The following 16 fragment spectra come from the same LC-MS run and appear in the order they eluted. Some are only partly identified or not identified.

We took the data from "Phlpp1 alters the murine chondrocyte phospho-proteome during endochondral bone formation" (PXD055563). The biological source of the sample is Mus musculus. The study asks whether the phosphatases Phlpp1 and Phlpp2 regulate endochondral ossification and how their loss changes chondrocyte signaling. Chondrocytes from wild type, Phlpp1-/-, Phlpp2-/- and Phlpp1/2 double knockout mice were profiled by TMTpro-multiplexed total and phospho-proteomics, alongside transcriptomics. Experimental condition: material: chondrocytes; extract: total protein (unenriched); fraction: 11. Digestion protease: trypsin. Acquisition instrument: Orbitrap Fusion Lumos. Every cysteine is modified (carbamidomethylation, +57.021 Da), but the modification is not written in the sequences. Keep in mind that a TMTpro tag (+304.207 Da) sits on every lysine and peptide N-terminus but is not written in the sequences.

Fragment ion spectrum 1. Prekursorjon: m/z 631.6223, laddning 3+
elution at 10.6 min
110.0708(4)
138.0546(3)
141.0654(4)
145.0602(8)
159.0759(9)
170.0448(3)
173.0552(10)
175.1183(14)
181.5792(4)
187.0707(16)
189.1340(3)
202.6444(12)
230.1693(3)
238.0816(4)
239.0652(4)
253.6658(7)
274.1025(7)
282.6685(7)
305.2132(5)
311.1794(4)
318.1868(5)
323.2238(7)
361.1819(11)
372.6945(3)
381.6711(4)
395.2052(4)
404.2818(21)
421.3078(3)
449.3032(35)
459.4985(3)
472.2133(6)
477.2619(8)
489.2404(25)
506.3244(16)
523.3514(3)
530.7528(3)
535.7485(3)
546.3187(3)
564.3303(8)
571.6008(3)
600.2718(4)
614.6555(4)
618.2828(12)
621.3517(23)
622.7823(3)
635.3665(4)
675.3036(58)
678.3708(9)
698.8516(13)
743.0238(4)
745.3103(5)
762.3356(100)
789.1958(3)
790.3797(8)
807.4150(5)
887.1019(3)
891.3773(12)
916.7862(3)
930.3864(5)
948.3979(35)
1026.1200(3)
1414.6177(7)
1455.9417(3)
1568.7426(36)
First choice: no peptide assigned

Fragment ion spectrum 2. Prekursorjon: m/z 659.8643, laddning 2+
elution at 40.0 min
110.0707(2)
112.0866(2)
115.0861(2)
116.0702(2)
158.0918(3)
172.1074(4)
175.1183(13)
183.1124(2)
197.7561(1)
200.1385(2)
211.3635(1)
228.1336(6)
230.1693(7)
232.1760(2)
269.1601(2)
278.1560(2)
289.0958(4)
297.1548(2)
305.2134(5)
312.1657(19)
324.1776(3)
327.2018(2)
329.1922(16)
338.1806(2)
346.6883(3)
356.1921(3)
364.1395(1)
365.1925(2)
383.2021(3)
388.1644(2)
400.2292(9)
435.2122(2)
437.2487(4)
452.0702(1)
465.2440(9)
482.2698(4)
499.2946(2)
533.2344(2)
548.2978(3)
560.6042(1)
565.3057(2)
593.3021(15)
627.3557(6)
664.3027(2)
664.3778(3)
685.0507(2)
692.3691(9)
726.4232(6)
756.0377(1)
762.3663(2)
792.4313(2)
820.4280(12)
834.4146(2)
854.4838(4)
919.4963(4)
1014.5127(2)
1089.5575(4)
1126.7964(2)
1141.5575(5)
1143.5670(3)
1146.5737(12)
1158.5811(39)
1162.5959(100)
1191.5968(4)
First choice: CQVQVAPGR (firm, 99%)
Theoretical neutral mass: 1317.7148 Da
Assignments: 175.12 = y1+, 329.19 = y3+, 400.23 = y4+, 499.29 = y5+, 627.36 = y6+, 726.42 = y7+, 854.48 = y8+, 465.24 = b1+, 593.30 = b2+, 692.37 = b3+, 820.43 = b4+, 919.50 = b5+, 158.09 = y1-NH3+, 312.17 = y3-NH3+, 383.20 = y4-NH3+, 482.27 = y5-NH3+, 437.25 = a1+, 565.31 = a2+, 664.38 = a3+, 792.43 = a4+, 327.20 = VQV internal, 356.19 = QVQ internal, 112.09 = imm(R-NH3), 305.21 = whole tag

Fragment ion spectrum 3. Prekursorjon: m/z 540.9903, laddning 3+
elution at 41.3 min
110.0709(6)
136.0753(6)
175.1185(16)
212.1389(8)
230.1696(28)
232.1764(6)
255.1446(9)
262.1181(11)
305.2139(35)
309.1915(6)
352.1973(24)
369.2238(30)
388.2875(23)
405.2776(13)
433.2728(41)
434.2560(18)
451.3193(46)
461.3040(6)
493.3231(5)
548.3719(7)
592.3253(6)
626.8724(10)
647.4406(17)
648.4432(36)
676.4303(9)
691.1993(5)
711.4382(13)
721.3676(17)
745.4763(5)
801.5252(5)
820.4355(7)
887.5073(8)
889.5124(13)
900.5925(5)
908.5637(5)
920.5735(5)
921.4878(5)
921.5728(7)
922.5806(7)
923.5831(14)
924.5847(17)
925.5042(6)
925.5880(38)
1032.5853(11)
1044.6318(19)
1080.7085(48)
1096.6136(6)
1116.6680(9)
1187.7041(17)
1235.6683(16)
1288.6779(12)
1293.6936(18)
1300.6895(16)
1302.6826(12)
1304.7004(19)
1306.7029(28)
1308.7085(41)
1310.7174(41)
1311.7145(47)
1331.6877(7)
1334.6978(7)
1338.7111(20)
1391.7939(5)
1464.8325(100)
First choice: EASEVKPPR (firm, 99%)
Theoretical neutral mass: 1619.9492 Da
Assignments: 175.12 = y1+, 369.22 = y3+, 801.53 = y4+, 900.59 = y5+, 1116.67 = y7+, 1187.70 = y8+, 434.26 = b1+, 592.33 = b3+, 721.37 = b4+, 820.44 = b5+, 626.87 = b6++, 255.14 = y2-NH3+, 352.20 = y3-NH3+, 305.21 = whole tag

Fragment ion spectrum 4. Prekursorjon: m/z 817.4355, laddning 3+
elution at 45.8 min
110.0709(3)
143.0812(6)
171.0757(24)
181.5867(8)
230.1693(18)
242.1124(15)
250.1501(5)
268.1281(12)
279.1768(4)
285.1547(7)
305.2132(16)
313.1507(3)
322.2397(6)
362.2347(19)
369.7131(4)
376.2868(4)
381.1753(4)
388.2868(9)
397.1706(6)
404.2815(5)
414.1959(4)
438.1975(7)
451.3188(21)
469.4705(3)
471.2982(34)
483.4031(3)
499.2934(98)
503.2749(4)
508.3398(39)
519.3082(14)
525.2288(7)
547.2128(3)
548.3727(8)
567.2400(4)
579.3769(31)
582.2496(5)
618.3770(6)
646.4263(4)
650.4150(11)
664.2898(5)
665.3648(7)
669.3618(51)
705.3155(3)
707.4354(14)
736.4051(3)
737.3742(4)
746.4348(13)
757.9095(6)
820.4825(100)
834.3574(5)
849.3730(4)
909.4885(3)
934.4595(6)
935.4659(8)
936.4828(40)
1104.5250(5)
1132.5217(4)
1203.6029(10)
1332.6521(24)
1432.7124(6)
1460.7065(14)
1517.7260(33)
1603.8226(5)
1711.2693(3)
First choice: unassigned

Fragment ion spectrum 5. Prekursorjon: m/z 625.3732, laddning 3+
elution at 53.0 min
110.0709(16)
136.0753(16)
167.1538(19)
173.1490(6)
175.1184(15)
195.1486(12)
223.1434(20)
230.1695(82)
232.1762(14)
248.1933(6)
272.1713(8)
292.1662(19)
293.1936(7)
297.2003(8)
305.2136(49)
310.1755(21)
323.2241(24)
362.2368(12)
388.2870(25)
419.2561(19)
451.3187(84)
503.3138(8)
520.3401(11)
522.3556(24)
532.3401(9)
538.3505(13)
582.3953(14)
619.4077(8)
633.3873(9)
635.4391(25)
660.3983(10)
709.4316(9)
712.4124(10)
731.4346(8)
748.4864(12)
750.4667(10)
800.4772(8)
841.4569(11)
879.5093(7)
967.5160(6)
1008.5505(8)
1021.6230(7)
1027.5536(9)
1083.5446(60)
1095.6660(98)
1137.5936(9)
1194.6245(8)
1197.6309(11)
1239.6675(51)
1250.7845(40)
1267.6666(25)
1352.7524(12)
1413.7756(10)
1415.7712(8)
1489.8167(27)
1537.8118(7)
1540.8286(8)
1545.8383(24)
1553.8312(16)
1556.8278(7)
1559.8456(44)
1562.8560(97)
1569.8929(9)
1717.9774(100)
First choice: KEEEDLAK (firm, 99%)
Theoretical neutral mass: 1873.0978 Da
Assignments: 451.32 = y1+, 522.36 = y2+, 635.44 = y3+, 750.47 = y4+, 879.51 = y5+, 1008.55 = y6+, 1137.59 = y7+, 1239.67 = b5+, 1352.75 = b6+, 305.21 = whole tag

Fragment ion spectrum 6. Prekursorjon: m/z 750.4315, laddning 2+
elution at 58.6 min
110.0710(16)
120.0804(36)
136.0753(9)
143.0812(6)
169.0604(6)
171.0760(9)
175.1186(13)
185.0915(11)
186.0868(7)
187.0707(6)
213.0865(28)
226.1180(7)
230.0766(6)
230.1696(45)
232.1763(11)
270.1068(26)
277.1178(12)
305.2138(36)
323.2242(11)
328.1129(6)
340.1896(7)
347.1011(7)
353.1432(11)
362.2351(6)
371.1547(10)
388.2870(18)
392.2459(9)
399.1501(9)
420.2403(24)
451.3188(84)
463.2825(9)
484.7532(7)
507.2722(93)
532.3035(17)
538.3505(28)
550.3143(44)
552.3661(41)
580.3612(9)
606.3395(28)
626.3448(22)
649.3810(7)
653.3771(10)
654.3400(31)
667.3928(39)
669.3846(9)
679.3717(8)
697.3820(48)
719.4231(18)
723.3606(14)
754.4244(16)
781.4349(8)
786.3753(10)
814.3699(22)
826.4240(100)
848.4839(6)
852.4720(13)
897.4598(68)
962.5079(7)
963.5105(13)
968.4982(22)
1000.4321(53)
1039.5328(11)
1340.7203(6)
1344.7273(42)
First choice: SDVLQDSK (firm, 99%)
Theoretical neutral mass: 1498.8488 Da
Assignments: 451.32 = y1+, 538.35 = y2+, 653.38 = y3+, 781.43 = y4+, 392.25 = b1+, 507.27 = b2+, 606.34 = b3+, 719.42 = b4+, 962.51 = b6+, 305.21 = whole tag

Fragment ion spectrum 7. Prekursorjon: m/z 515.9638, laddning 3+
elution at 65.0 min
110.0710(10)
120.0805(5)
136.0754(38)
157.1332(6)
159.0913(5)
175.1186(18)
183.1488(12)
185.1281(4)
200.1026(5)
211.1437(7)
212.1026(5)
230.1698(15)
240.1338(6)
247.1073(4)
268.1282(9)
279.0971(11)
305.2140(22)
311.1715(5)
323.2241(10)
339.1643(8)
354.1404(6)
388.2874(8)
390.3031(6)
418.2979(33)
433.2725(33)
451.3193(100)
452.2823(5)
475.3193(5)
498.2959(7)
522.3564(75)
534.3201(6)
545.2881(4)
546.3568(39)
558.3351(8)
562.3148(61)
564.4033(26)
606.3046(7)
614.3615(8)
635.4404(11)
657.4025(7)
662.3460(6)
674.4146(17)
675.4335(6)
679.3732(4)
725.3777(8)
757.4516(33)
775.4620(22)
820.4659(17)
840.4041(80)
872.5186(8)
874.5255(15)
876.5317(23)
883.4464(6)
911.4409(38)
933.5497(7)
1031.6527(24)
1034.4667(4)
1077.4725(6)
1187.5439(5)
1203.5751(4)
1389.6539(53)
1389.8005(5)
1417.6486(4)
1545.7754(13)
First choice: QEYDALAK (good, 95%)
Theoretical neutral mass: 1544.8696 Da
Assignments: 451.32 = y1+, 522.36 = y2+, 635.44 = y3+, 433.27 = b1+, 562.31 = b2+, 725.38 = b3+, 840.40 = b4+, 911.44 = b5+, 545.29 = b2-NH3+, 534.32 = a2+, 883.45 = a5+, 157.13 = AL-CO internal, 185.13 = AL internal, 279.10 = YD internal, 136.08 = imm(Y), 305.21 = whole tag

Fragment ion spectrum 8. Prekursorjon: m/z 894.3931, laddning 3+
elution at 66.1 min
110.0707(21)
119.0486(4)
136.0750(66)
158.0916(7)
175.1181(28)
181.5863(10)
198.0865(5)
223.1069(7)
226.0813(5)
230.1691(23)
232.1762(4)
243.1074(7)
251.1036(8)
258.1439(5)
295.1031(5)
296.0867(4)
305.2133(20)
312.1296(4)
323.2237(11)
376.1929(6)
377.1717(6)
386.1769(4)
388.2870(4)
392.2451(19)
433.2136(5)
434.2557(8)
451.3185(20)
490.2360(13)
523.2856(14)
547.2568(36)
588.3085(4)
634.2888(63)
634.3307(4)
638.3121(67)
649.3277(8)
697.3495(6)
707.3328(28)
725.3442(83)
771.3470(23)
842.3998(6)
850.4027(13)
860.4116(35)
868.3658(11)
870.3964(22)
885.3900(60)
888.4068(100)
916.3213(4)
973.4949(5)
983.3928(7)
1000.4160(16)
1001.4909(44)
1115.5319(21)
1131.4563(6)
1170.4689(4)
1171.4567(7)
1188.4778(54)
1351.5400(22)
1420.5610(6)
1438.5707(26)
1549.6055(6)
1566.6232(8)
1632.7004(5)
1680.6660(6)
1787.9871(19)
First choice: SMDSYLNQSYGMDNHSGGGGGSR (firm, 99%)
Theoretical neutral mass: 2680.1567 Da
Assignments: 175.12 = y1+, 376.19 = y4+, 433.21 = y5+, 490.24 = y6+, 547.26 = y7+, 634.29 = y8+, 771.35 = y9+, 386.18 = y9++, 885.39 = y10+, 1000.42 = y11+, 1131.46 = y12+, 1188.48 = y13+, 1351.54 = y14+, 1438.57 = y15+, 1566.62 = y16+, 1680.67 = y17+, 392.25 = b1+, 523.29 = b2+, 638.31 = b3+, 725.34 = b4+, 888.41 = b5+, 1001.49 = b6+, 1115.53 = b7+, 158.09 = y1-NH3+, 377.17 = y9-H2O++, 868.37 = y10-NH3+, 983.39 = y11-NH3+, 1170.47 = y13-H2O+, 1171.46 = y13-NH3+, 1420.56 = y15-H2O+, 1549.61 = y16-NH3+, 707.33 = b4-H2O+, 870.40 = b5-H2O+, 697.35 = a4+, 860.41 = a5+, 973.49 = a6+, 223.11 = SY-CO internal, 243.11 = NQ internal, 251.10 = SY internal, 110.07 = imm(H), 136.08 = imm(Y), 305.21 = whole tag

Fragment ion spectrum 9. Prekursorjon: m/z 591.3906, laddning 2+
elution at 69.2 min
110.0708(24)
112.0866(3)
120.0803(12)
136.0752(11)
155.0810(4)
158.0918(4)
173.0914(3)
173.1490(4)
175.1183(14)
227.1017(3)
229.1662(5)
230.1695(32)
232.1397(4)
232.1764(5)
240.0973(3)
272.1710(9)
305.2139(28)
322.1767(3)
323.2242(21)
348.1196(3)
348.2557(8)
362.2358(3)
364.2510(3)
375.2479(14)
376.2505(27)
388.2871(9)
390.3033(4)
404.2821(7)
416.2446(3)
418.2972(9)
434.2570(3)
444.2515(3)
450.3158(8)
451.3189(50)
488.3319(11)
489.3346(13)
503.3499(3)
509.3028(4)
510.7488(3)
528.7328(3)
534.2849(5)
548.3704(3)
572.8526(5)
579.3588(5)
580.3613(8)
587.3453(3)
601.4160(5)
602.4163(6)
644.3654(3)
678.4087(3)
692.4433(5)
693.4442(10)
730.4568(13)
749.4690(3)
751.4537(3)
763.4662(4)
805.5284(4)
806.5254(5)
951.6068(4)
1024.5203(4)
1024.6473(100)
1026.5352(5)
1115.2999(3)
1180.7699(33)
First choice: unidentified

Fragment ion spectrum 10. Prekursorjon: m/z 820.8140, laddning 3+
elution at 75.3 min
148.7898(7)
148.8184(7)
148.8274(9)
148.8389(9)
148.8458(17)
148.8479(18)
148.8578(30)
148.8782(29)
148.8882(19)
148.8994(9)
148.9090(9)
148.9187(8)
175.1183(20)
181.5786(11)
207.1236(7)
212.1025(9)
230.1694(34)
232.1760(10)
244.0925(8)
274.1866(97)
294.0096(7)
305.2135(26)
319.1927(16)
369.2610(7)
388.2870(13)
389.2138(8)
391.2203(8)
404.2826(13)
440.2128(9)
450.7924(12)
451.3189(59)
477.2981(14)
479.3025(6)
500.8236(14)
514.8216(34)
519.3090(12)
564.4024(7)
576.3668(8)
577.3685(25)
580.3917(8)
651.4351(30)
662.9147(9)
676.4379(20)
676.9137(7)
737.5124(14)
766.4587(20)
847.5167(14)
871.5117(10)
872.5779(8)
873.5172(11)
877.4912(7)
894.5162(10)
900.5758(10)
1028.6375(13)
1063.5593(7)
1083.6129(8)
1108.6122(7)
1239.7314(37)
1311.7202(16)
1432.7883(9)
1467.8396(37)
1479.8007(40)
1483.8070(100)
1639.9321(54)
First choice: KYQPNIDVQDSIK (firm, 99%)
Theoretical neutral mass: 2459.4206 Da
Assignments: 451.32 = y1+, 564.40 = y2+, 651.44 = y3+, 766.46 = y4+, 894.52 = y5+, 1108.61 = y7+, 1432.79 = y10+, 737.51 = b1+, 369.26 = b1++, 900.58 = b2+, 450.79 = b2++, 1028.64 = b3+, 514.82 = b3++, 1239.73 = b5+, 676.91 = b6++, 1467.84 = b7+, 877.49 = y5-NH3+, 872.58 = a2+, 440.21 = PNID internal, 305.21 = whole tag

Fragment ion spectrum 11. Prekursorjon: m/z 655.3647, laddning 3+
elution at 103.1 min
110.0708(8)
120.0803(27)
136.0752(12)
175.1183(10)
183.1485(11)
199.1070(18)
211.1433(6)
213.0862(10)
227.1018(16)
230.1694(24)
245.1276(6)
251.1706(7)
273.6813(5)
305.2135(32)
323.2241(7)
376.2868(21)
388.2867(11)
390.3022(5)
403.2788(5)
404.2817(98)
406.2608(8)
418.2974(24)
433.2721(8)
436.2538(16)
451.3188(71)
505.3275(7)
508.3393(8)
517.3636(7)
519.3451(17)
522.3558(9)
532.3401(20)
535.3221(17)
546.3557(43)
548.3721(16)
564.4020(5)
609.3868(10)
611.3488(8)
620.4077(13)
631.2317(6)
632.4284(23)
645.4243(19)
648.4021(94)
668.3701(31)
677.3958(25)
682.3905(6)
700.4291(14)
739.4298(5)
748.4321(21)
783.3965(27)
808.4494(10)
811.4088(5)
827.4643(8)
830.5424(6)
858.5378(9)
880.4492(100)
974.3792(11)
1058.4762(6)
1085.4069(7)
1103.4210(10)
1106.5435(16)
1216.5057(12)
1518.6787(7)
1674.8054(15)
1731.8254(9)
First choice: VPFPIPEPDGCK (firm, 99%)
Theoretical neutral mass: 1963.0734 Da
Assignments: 451.32 = y1+, 611.35 = y2+, 668.37 = y3+, 783.40 = y4+, 880.45 = y5+, 1106.54 = y7+, 404.28 = b1+, 648.40 = b3+, 858.54 = b5+, 376.29 = a1+, 620.41 = a3+, 830.54 = a5+, 183.15 = PI-CO internal, 199.11 = PE-CO internal, 211.14 = PI internal, 213.09 = PD internal, 227.10 = PE internal, 245.13 = PF internal, 120.08 = imm(F), 305.21 = whole tag

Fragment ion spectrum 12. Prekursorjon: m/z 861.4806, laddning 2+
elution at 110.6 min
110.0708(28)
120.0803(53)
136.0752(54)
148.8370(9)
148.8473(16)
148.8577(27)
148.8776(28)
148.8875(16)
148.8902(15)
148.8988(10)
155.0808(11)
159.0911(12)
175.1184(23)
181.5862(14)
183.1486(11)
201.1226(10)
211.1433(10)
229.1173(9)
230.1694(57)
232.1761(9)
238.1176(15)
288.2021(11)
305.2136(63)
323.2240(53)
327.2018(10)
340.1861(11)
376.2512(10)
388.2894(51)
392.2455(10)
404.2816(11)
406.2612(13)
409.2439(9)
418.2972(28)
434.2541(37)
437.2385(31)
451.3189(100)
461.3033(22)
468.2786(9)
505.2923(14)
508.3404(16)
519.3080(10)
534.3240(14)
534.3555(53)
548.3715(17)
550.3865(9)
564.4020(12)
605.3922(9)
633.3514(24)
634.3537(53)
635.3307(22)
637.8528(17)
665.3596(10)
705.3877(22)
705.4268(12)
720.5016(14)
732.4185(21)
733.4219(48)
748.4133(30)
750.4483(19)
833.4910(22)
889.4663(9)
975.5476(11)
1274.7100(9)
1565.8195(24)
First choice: not identified

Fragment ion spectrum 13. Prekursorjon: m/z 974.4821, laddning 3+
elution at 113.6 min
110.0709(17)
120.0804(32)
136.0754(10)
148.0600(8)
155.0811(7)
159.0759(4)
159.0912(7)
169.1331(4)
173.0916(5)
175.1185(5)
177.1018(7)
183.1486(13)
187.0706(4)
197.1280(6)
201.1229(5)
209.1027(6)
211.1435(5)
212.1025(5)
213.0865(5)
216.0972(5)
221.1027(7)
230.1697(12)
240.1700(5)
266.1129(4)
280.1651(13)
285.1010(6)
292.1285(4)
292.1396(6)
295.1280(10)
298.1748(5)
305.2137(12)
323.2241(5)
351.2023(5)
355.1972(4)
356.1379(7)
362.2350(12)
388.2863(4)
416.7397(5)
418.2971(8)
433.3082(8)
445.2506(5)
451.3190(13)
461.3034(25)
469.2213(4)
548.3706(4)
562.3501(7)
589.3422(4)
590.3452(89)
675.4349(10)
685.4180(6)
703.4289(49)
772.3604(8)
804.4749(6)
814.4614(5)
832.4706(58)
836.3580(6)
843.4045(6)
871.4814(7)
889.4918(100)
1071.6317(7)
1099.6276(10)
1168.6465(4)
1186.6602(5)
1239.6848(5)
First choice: GVEIEGPLSAQTNWDIAHM[+15.9949]ISGFE (good, 90%)
Theoretical neutral mass: 2920.4238 Da
Assignments: 148.06 = y1+, 295.13 = y2+, 836.36 = y7+, 362.24 = b1+, 461.30 = b2+, 590.35 = b3+, 703.43 = b4+, 832.47 = b5+, 889.49 = b6+, 1099.63 = b8+, 1186.66 = b9+, 772.36 = y7-CH4SO+, 685.42 = b4-H2O+, 814.46 = b5-H2O+, 871.48 = b6-H2O+, 1168.65 = b9-H2O+, 1239.68 = b10-H2O+, 433.31 = a2+, 562.35 = a3+, 675.43 = a4+, 804.47 = a5+, 1071.63 = a8+, 155.08 = GP internal, 159.08 = SA internal, 183.15 = PL-CO internal, 187.07 = EG internal, 201.12 = LS internal, 209.10 = AH internal, 211.14 = PL internal, 216.10 = TN internal, 280.17 = PLS-H2O internal, 285.10 = HM[+15.9949] internal, 292.13 = SGF internal, 298.17 = PLS internal, 355.20 = GPLS internal, 356.14 = AHM[+15.9949] internal, 469.22 = IAHM[+15.9949] internal, 110.07 = imm(H), 120.08 = imm(F), 159.09 = imm(W), 305.21 = whole tag

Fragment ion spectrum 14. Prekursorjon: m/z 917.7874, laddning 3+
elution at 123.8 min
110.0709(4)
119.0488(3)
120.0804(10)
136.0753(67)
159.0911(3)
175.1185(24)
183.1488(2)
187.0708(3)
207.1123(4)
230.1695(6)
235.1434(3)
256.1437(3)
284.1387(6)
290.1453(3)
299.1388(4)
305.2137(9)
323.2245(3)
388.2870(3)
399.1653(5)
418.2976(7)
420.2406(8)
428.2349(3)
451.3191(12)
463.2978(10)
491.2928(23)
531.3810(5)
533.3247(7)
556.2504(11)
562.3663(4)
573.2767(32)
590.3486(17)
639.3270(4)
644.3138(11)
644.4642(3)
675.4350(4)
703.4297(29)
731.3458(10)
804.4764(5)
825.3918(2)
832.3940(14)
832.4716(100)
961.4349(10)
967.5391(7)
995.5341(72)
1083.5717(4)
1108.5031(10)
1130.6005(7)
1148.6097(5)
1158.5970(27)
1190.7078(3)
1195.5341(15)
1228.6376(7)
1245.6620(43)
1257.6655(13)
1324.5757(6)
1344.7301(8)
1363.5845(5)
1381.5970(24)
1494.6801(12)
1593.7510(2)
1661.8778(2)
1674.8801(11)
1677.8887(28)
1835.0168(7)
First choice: DLGLEYYVIGESFETSAPWDR (firm, 99%)
Theoretical neutral mass: 2750.3400 Da
Assignments: 175.12 = y1+, 290.15 = y2+, 573.28 = y4+, 644.31 = y5+, 731.35 = y6+, 832.39 = y7+, 961.43 = y8+, 1108.50 = y9+, 1195.53 = y10+, 1324.58 = y11+, 1381.60 = y12+, 1494.68 = y13+, 1593.75 = y14+, 420.24 = b1+, 533.32 = b2+, 590.35 = b3+, 703.43 = b4+, 832.47 = b5+, 995.53 = b6+, 1158.60 = b7+, 1257.67 = b8+, 556.25 = y4-NH3+, 1363.58 = y12-H2O+, 675.44 = a4+, 804.48 = a5+, 967.54 = a6+, 1130.60 = a7+, 187.07 = GE internal, 256.14 = PW-CO internal, 284.14 = PW internal, 399.17 = PWD internal, 120.08 = imm(F), 136.08 = imm(Y), 159.09 = imm(W), 305.21 = whole tag

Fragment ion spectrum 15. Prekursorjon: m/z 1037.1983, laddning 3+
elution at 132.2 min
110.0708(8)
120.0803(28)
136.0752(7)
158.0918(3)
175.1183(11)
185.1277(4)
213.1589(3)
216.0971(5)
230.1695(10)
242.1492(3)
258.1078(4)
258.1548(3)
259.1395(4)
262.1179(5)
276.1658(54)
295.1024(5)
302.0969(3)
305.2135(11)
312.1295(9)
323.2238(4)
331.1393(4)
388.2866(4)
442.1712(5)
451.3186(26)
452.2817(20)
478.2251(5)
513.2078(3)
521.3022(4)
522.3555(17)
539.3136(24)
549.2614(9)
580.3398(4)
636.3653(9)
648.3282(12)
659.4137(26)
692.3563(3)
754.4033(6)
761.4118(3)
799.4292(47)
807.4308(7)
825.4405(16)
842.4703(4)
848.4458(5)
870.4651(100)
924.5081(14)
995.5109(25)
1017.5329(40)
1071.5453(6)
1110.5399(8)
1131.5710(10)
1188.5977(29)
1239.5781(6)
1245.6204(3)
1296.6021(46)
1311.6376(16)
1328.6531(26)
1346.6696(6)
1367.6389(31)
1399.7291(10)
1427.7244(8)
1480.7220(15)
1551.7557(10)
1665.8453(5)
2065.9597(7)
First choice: FSPYAFNGGTVLAIAGEDFSIVASDTR (firm, 99%)
Theoretical neutral mass: 3108.5729 Da
Assignments: 175.12 = y1+, 276.17 = y2+, 478.23 = y4+, 549.26 = y5+, 648.33 = y6+, 761.41 = y7+, 848.45 = y8+, 995.51 = y9+, 1110.54 = y10+, 1239.58 = y11+, 1296.60 = y12+, 1367.64 = y13+, 1480.72 = y14+, 1551.76 = y15+, 452.28 = b1+, 539.31 = b2+, 636.37 = b3+, 799.43 = b4+, 870.47 = b5+, 1017.53 = b6+, 1131.57 = b7+, 1188.60 = b8+, 1245.62 = b9+, 1346.67 = b10+, 158.09 = y1-NH3+, 258.15 = y2-H2O+, 259.14 = y2-NH3+, 521.30 = b2-H2O+, 1328.65 = b10-H2O+, 1427.72 = b11-H2O+, 842.47 = a5+, 185.13 = LA internal, 213.16 = VL internal, 216.10 = GGT internal, 242.15 = IAG internal, 258.11 = AGE internal, 262.12 = FN internal, 302.10 = GED internal, 120.08 = imm(F), 136.08 = imm(Y), 305.21 = whole tag

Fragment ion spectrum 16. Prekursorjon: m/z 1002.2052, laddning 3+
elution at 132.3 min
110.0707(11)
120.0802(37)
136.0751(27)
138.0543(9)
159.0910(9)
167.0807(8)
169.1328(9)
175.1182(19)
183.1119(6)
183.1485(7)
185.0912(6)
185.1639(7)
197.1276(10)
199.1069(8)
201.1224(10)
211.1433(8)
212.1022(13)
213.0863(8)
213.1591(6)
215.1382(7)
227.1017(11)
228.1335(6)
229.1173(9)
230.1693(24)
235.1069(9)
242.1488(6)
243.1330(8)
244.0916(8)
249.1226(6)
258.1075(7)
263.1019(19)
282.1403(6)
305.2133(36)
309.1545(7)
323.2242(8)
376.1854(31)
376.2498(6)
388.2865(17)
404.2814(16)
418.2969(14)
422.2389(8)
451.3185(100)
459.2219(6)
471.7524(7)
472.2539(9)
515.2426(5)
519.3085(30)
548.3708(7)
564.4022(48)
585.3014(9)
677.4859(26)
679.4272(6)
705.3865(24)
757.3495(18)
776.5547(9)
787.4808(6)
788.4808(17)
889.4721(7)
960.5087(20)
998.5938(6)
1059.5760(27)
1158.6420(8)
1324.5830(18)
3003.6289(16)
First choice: no confident match